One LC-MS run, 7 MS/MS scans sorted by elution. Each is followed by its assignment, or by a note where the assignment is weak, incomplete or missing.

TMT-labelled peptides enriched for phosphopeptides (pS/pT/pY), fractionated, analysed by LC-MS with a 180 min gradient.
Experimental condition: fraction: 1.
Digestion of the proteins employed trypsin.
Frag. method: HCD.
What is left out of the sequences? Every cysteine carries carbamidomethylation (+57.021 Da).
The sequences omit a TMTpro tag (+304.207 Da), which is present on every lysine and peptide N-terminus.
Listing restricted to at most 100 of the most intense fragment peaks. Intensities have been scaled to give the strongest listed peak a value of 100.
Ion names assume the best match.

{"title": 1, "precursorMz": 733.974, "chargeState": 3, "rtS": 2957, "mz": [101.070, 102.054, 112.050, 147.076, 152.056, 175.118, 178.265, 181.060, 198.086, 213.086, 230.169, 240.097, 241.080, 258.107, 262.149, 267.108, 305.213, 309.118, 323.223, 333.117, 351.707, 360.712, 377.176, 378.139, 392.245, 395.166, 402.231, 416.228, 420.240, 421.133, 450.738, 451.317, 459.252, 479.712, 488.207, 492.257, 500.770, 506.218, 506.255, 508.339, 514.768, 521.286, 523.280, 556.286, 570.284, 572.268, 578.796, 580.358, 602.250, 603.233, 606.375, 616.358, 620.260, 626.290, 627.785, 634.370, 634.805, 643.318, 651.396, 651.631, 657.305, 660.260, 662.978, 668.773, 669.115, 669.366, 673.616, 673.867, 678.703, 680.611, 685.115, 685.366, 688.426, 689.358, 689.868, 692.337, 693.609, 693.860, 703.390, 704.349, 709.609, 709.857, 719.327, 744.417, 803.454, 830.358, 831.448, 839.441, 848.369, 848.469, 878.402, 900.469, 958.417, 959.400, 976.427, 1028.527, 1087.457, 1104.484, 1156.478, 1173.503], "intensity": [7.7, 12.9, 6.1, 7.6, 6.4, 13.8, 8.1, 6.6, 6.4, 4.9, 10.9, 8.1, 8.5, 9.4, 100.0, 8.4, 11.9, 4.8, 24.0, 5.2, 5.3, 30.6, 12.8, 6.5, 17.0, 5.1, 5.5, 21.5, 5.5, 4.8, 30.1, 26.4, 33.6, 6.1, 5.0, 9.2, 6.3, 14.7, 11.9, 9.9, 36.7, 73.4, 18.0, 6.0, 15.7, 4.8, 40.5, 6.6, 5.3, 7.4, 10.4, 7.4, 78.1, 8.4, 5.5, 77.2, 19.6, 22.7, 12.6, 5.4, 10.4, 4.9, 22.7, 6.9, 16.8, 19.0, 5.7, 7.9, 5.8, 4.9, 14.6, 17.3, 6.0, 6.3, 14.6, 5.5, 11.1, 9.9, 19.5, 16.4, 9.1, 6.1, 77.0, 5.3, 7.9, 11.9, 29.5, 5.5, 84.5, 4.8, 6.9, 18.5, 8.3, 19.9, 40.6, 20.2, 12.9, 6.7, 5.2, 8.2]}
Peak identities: 175.118 [y1], 262.149 [y2], 377.176 [y3], 506.218 [y4], 620.260 [y5], 719.327 [y6], 848.369 [y7], 976.427 [y8], 1104.484 [y9], 392.245 [b1], 521.286 [b2], 634.370 [b3], 488.207 [y4-H2O], 602.250 [y5-H2O], 603.233 [y5-NH3], 830.358 [y7-H2O], 958.417 [y8-H2O], 959.400 [y8-NH3], 479.712 [y8-H2O++], 1087.457 [y9-NH3], 1173.503 [y10-H3PO4], 616.358 [b3-H2O], 703.390 [b4-H3PO4], 831.448 [b5-H3PO4], 606.375 [a3], 240.097 [internal QE-H2O], 258.107 [internal QE], 101.070 [Q immonium], 102.054 [E immonium], 305.213 [whole tag]
Match: SELS[Phospho]QS[Phospho]QQEVNEDSR
Est. probability: 98%
Runners-up: -
Chemical formula: C75[13C]7H137N23[15N]2O41P2 | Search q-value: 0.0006 | Observed mass: 2198.900 Da

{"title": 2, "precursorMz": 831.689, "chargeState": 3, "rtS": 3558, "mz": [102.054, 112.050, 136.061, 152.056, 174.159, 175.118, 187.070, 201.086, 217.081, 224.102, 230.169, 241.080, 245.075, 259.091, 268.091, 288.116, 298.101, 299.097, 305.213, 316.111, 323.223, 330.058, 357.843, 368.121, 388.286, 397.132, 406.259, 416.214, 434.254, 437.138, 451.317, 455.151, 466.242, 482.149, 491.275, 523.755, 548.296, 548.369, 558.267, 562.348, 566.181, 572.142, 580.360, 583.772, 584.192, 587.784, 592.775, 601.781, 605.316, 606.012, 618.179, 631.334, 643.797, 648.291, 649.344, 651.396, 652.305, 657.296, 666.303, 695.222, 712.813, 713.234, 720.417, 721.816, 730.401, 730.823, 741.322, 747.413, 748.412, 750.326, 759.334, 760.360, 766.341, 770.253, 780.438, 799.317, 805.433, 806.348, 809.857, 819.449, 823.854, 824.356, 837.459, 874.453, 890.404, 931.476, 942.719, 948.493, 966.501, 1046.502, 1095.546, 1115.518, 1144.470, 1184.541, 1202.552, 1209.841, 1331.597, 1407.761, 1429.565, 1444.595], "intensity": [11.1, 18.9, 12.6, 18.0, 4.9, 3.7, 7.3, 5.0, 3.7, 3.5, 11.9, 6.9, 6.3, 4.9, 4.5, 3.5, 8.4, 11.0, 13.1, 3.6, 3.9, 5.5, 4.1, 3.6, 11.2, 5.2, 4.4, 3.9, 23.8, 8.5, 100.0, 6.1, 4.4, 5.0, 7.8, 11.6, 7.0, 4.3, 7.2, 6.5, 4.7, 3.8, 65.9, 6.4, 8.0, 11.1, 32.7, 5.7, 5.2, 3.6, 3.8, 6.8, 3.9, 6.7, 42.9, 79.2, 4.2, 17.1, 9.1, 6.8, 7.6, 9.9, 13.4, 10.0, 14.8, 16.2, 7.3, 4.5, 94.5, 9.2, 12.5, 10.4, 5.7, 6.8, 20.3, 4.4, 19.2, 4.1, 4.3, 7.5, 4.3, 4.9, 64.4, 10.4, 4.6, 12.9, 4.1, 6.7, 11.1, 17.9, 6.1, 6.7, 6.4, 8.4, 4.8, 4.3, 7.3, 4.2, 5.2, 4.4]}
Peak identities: 451.317 [y1], 580.360 [y2], 651.396 [y3], 780.438 [y4], 837.459 [y5], 966.501 [y6], 1095.546 [y7], 434.254 [b1], 491.275 [b2], 548.296 [b3], 649.344 [b4], 748.412 [b5], 805.433 [b6], 1144.470 [b9], 562.348 [y2-H2O], 819.449 [y5-H2O], 948.493 [y6-H2O], 631.334 [b4-H2O], 730.401 [b5-H2O], 874.453 [b7-H3PO4], 931.476 [b8-H3PO4], 1046.502 [b9-H3PO4], 1429.565 [b12-H3PO4], 406.259 [a1], 720.417 [a5], 187.070 [internal EG], 201.086 [internal EA], 241.080 [internal EE-H2O], 259.091 [internal EE], 298.101 [internal EEG-H2O], 316.111 [internal EEG], 102.054 [E immonium], 305.213 [whole tag]
Match: EGGTVGS[Phospho]GDSS[Phospho]EEGEAEK
Est. probability: 60%
Runners-up: EGGTVGS[Phospho]GDS[Phospho]SEEGEAEK 35%
Observed mass: 2492.045 Da

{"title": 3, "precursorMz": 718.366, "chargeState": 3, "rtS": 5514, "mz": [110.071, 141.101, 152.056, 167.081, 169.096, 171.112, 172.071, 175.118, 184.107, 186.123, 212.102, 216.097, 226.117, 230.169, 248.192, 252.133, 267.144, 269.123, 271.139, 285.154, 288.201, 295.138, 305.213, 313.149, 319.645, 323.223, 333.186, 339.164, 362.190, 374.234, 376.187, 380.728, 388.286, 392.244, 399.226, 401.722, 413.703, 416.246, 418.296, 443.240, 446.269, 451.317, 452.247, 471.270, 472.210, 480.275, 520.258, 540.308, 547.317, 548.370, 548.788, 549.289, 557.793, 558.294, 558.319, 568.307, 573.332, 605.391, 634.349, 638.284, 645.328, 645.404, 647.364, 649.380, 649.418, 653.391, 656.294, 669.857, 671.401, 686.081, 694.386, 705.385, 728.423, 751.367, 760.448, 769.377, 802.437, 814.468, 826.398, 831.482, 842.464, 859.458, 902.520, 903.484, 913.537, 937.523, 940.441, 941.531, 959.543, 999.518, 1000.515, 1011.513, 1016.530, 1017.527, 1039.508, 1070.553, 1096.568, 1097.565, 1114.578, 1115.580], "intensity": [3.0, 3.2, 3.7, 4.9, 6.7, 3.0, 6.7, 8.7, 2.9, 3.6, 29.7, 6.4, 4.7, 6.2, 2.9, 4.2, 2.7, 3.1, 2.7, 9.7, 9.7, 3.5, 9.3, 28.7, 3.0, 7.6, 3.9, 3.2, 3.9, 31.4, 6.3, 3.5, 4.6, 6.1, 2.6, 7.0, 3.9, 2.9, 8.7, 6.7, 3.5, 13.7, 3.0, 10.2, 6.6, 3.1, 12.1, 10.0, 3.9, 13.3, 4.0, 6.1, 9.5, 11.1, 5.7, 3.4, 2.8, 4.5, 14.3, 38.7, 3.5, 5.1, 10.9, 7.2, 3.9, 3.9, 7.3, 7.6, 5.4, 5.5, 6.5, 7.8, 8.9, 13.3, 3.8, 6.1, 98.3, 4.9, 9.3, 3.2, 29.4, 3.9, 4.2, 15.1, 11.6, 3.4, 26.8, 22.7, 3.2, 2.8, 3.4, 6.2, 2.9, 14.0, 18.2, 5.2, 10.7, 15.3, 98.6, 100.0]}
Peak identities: 175.118 [y1], 333.186 [y3], 446.269 [y4], 547.317 [y5], 634.349 [y6], 705.385 [y7], 802.437 [y8], 401.722 [y8++], 903.484 [y9], 452.247 [y9++], 1017.527 [y10], 1114.578 [y11], 557.793 [y11++], 472.210 [b1], 656.294 [b3], 769.377 [b4], 826.398 [b5], 940.441 [b6], 1039.508 [b7], 443.240 [y9-H2O++], 999.518 [y10-H2O], 1096.568 [y11-H2O], 548.788 [y11-H2O++], 558.319 [b3-H3PO4], 638.284 [b3-H2O], 671.401 [b4-H3PO4], 751.367 [b4-H2O], 728.423 [b5-H3PO4], 842.464 [b6-H3PO4], 941.531 [b7-H3PO4], 1011.513 [a7], 141.101 [internal PA-CO], 169.096 [internal PA], 171.112 [internal LG], 172.071 [internal GN], 184.107 [internal PN-CO], 212.102 [internal PN], 216.097 [internal NT], 271.139 [internal GNV], 285.154 [internal LGN], 295.138 [internal PNT-H2O], 313.149 [internal PNT], 568.307 [internal PSLGNV], 305.213 [whole tag], 558.294 [y11++ isotope], 1000.515 [y10-H2O isotope], 1115.580 [y11 isotope]
Match: S[Phospho]PSLGNVPNTPASTISAR
Est. probability: 98%
Runners-up: -
Chemical formula: C82[13C]7H151N24[15N]2O33P | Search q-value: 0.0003 | Observed mass: 2152.076 Da

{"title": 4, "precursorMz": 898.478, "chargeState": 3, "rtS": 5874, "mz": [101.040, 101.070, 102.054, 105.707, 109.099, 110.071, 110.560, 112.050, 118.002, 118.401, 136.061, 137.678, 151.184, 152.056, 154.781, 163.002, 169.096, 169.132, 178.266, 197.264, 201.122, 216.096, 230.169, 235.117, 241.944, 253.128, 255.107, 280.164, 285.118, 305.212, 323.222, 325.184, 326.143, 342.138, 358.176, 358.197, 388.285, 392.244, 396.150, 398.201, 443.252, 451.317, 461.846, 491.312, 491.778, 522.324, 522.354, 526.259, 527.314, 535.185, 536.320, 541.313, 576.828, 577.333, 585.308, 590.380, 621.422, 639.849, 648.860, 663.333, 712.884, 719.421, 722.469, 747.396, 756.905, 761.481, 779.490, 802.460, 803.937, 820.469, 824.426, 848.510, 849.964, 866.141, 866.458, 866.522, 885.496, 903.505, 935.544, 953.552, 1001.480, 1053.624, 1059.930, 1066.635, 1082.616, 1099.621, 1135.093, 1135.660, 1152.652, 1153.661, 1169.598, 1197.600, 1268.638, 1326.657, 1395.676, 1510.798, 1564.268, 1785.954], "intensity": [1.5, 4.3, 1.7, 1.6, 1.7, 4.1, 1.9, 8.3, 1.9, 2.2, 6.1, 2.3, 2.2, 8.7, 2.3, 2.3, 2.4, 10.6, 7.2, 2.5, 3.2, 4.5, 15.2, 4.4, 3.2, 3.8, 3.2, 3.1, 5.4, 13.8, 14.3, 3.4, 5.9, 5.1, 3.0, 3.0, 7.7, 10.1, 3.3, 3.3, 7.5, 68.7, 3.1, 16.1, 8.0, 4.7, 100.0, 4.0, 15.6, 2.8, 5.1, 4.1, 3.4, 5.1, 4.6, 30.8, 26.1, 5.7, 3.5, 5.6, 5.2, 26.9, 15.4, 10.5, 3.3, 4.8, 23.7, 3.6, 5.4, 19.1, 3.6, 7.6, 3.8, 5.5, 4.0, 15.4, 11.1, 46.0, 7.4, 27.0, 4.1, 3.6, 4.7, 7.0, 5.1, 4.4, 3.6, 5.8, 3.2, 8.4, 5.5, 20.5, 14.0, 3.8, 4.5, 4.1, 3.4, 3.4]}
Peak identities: 451.317 [y1], 522.354 [y2], 621.422 [y3], 722.469 [y4], 779.490 [y5], 866.522 [y6], 953.552 [y7], 1066.635 [y8], 1153.661 [y9], 577.333 [y9++], 392.244 [b1], 491.312 [b2], 590.380 [b3], 719.421 [b4], 1001.480 [b6], 1197.600 [b8], 1268.638 [b9], 761.481 [y5-H2O], 848.510 [y6-H2O], 935.544 [y7-H2O], 1135.660 [y9-H2O], 802.460 [b5-H3PO4], 903.505 [b6-H3PO4], 1099.621 [b8-H3PO4], 1395.676 [b11-NH3], 201.122 [internal SL], 216.096 [internal SQ], 325.184 [internal PVAG], 101.070 [Q immonium], 305.212 [whole tag]
Match: SVVQ[Deamidated]T[Phospho]TPVAGSQSLSSGTVAK
Est. probability: 90%
Runners-up: -
Chemical formula: C100[13C]14H196N25[15N]4O42P | Observed mass: 2692.412 Da

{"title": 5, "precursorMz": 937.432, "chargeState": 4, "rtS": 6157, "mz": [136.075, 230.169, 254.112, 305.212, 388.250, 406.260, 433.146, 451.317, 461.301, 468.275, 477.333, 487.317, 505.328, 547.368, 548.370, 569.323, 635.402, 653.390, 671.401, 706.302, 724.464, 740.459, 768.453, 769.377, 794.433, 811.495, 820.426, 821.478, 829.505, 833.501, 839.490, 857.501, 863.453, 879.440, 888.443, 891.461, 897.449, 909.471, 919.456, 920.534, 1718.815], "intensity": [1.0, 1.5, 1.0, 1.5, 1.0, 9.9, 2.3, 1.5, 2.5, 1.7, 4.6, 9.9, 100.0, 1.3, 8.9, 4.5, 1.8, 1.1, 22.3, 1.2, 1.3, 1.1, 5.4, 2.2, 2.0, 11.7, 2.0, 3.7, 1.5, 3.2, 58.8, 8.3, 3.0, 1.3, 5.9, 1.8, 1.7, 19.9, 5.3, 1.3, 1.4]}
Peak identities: 451.317 [y1], 548.370 [y2], 635.402 [y3], 833.501 [y5], 920.534 [y6], 468.275 [b1], 569.323 [b2], 794.433 [b4], 863.453 [b5-H3PO4], 136.075 [Y immonium], 305.212 [whole tag]
Match: YTPQS[Phospho]PTYTPSSPSYSPS[Phospho]SPSYSPTSPK
Est. probability: 25%
Runners-up: YTPQS[Phospho]PTYTPS[Phospho]SPSYSPSSPSYSPTSPK 20%
Observed mass: 3745.699 Da

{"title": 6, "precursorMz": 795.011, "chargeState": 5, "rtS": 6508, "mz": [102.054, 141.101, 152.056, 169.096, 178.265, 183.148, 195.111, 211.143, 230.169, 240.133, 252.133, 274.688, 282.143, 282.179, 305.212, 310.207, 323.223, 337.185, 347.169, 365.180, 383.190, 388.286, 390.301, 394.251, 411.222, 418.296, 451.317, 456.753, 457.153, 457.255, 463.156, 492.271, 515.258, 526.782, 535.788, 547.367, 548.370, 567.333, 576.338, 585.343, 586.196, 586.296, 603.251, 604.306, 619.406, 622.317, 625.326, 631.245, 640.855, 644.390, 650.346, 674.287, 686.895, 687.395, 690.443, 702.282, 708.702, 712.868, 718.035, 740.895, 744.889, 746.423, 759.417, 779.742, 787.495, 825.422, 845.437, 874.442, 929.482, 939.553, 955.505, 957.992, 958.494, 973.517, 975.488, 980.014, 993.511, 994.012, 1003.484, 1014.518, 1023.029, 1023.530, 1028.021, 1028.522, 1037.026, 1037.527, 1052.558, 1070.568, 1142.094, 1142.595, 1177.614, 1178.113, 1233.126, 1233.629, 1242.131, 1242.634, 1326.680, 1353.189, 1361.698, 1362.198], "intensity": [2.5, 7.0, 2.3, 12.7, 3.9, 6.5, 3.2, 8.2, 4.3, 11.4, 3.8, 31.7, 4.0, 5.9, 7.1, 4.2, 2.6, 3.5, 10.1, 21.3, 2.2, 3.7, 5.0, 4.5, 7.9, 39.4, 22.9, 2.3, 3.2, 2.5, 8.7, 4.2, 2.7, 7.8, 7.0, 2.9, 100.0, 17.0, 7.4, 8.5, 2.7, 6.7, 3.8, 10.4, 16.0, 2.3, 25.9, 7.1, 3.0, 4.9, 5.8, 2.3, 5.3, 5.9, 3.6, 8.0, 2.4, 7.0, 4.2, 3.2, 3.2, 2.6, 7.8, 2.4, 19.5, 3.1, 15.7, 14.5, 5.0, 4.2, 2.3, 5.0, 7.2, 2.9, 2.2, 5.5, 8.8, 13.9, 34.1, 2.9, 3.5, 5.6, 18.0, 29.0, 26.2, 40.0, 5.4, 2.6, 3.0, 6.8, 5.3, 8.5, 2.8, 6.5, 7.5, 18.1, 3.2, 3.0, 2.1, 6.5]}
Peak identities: 451.317 [y1], 548.370 [y2], 274.688 [y2++], 619.406 [y3], 310.207 [y3++], 690.443 [y4], 787.495 [y5], 394.251 [y5++], 625.326 [y9++], 744.889 [y12++], 418.296 [b1], 644.390 [b3], 759.417 [b4], 874.442 [b5], 1003.484 [b6], 712.868 [b10++], 845.437 [b13++], 929.482 [b15++], 957.992 [b16++], 993.511 [b17++], 1037.026 [b18++], 1142.094 [b20++], 1177.614 [b21++], 1242.131 [b22++], 1361.698 [b25++], 1037.527 [y7-H2O], 576.338 [y9-H3PO4++], 1028.021 [b18-H2O++], 1028.522 [b18-NH3++], 1233.126 [b22-H2O++], 1233.629 [b22-NH3++], 1353.189 [b25-NH3++], 390.301 [a1], 975.488 [a6], 141.101 [internal PA-CO], 169.096 [internal PA], 183.148 [internal PL-CO], 195.111 [internal PP], 211.143 [internal PL], 240.133 [internal APA], 282.143 [internal PPS], 282.179 [internal PLA], 337.185 [internal PAPA], 411.222 [internal PLAE], 457.153 [internal PEDD], 463.156 [internal PPST[Phospho]], 586.196 [internal PEDDE], 631.245 [internal PPST[Phospho]PA], 102.054 [E immonium], 305.212 [whole tag], 958.494 [b16++ isotope], 994.012 [b17++ isotope], 1142.595 [b20++ isotope], 1178.113 [b21++ isotope], 1242.634 [b22++ isotope], 1362.198 [b25++ isotope]
Match: LPEDDEPPARPPAPAGASPLAEPAAPPST[Phospho]PAAPK
Est. probability: 75%
Runners-up: LPEDDEPPARPPAPAGASPLAEPAAPPS[Phospho]TPAAPK 20%
Observed mass: 3970.019 Da

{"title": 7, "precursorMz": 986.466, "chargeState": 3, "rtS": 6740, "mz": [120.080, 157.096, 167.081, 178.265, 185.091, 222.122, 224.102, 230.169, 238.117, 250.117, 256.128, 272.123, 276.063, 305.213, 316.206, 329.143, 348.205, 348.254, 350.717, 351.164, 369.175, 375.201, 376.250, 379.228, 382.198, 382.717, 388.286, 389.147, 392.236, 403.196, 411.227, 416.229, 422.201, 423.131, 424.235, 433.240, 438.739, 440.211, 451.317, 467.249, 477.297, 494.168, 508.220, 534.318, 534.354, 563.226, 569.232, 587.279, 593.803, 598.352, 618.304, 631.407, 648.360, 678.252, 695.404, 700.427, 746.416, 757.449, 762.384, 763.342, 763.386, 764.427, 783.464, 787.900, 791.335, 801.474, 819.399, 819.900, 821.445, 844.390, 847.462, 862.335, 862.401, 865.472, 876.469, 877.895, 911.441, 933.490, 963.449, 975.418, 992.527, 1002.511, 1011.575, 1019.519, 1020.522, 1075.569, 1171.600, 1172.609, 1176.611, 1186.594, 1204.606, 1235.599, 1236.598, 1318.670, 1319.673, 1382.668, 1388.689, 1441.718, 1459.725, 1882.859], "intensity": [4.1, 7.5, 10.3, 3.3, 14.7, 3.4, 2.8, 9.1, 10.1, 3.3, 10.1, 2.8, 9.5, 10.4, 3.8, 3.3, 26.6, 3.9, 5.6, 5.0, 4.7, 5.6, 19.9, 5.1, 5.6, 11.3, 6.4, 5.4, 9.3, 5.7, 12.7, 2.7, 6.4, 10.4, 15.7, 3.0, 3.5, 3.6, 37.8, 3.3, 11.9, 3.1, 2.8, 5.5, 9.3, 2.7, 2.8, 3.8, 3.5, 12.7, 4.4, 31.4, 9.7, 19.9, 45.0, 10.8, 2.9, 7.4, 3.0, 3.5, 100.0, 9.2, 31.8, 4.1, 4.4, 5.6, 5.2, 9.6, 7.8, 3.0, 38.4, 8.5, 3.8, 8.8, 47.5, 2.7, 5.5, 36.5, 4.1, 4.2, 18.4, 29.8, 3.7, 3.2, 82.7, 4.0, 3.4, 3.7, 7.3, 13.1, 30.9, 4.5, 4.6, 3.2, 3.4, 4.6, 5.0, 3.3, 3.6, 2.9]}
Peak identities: 451.317 [y1], 598.352 [y2], 695.404 [y3], 348.205 [y3++], 862.401 [y4], 963.449 [y5], 376.250 [b1], 477.297 [b2], 534.318 [b3], 648.360 [b4], 763.386 [b5], 876.469 [b6], 933.490 [b7], 1020.522 [b8], 1204.606 [b10], 1388.689 [b12], 1459.725 [b13], 534.354 [y2-CH4SO], 631.407 [y3-CH4SO], 316.206 [y3-CH4SO++], 764.427 [y4-H3PO4], 844.390 [y4-H2O], 382.717 [y4-H3PO4++], 865.472 [y5-H3PO4], 433.240 [y5-H3PO4++], 587.279 [y7-H2O++], 1002.511 [b8-H2O], 1186.594 [b10-H2O], 1441.718 [b13-H2O], 348.254 [a1], 992.527 [a8], 1176.611 [a10], 157.096 [internal SP-CO], 167.081 [internal SP-H2O], 185.091 [internal SP], 238.117 [internal PSA-H2O], 256.128 [internal PSA], 272.123 [internal SPS], 276.063 [internal CD], 329.143 [internal GSPS], 369.175 [internal SPSP], 389.147 [internal CDL], 403.196 [internal PSAF], 423.131 [internal FCD], 440.211 [internal PSPSA], 494.168 [internal AFCD], 563.226 [internal PSAFC], 678.252 [internal PSAFCD], 120.080 [F immonium], 305.213 [whole tag]
Match: ATGNDIGSPSPSAFCDLTS[Phospho]PM[Oxidation]K
Est. probability: 99%
Runners-up: -
Chemical formula: C110[13C]14H200N27[15N]4O45PS2 | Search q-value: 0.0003 | Observed mass: 2956.376 Da